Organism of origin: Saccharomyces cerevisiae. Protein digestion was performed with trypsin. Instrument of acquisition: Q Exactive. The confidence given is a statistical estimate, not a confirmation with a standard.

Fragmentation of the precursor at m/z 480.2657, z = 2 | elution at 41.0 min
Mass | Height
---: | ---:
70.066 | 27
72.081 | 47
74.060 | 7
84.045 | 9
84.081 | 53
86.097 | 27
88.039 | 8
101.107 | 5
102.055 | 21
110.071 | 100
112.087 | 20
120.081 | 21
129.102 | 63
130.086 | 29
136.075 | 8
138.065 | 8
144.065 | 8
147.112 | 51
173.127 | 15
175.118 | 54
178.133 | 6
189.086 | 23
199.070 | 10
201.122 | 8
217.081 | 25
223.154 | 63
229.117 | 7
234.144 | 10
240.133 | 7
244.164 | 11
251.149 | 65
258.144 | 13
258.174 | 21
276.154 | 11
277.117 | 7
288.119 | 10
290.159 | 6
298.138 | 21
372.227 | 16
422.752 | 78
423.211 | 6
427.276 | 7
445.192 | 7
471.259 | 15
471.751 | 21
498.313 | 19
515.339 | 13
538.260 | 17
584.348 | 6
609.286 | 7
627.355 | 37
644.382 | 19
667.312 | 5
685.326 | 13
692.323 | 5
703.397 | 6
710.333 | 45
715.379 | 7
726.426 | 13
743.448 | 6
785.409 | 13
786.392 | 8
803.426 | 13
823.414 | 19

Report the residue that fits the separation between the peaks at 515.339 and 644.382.
Measured gap 129.043 versus residue mass 129.043: a match to glutamate (E).

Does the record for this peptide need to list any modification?
No, there is none to report.

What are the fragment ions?
mz,ion
175.118,y1 +R
515.339,y4 +ALR
258.174,y4²⁺
644.382,y5 +E
743.448,y6 +V
372.227,y6²⁺
422.752,y7²⁺ +T
217.081,b2 +DT
445.192,b4 +VE
785.409,b7 +ALR
427.276,y3-NH3
498.313,y4-NH3
627.355,y5-NH3
726.426,y6-NH3
199.070,b2-H2O
298.138,b3-H2O
88.039,a1
189.086,a2
471.259,p-H2O²⁺
471.751,p-NH3²⁺
72.081,imm V
74.060,imm T
84.045,imm E-H2O
86.097,imm L/I
102.055,imm E
112.087,imm R-NH3

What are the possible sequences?
1. DTVEALRR (prob. 99%)
Likely interfering peptide: HLTGEFEK/2 at m/z 480.74, with y1 147.112, b2 251.149, y2 276.154, b5 538.260, y5 609.286, b6 685.326, y6 710.333, y7 823.414